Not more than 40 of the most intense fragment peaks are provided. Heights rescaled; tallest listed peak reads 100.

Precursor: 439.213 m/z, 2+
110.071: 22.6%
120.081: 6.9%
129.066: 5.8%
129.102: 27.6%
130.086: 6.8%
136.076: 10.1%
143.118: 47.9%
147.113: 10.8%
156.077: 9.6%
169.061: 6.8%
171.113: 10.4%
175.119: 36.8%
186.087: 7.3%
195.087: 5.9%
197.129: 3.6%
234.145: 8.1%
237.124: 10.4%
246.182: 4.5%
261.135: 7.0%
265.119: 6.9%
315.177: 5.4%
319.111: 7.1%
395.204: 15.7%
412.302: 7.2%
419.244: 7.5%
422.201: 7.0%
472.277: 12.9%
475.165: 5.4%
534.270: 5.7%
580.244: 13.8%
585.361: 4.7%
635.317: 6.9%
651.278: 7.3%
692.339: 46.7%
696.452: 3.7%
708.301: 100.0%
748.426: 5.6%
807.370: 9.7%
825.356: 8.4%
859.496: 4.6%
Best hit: GQGTDMLR, 99%
PTMs: none | Chemical formula: C34H60N12O13S | Calculated monoisotopic mass: 876.4124 Da | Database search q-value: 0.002 | Precursor neutral mass: 876.411 Da
Fragment matches:
- b2-NH3, 169.06
- y1, 175.12
- b2, 186.09
- y3, 419.24
- y4, 534.27
- y5, 635.32
- y6, 692.34

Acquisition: The digest was prepared with trypsin. Mass spectrometer: Orbitrap Exploris 480.